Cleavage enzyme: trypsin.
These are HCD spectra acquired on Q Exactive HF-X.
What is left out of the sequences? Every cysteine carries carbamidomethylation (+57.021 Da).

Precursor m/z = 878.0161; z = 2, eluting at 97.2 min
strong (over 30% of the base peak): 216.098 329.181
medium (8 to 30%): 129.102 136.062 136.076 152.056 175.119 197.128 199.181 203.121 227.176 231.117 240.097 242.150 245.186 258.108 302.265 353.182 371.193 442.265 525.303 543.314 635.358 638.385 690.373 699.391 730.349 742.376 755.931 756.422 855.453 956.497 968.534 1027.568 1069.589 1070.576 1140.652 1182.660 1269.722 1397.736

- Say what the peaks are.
  y2 +LI = 245.186 | b2 +SQ = 216.098 | b3 +I = 329.181 | b4 +I = 442.265 | b5 +T = 543.314 | b9 = 1027.568 | b10 +I = 1140.652 | b11 +E = 1269.722 | b11 2+ = 635.358 | b12 +Q = 1397.736 | b12 2+ = 699.391 | b13 2+ +L = 755.931 | y2-H2O = 227.176 | b5-H2O = 525.303 | b6-H2O = 638.385 | b12-H2O 2+ = 690.373 | internal EQ-H2O = 240.097 | internal QI = 242.150 | internal EQ = 258.108 | internal QIE-H2O = 353.182 | internal QIE = 371.193

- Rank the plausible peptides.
  SQIITLKDQIEQLLI
P(correct): 99%

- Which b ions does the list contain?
  b2, b3, b4, b5, b9, b10, b11, b12 and b13.

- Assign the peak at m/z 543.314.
  That peak, m/z 543.314, is b5: the first 5 residues (SQIIT), charge 1+.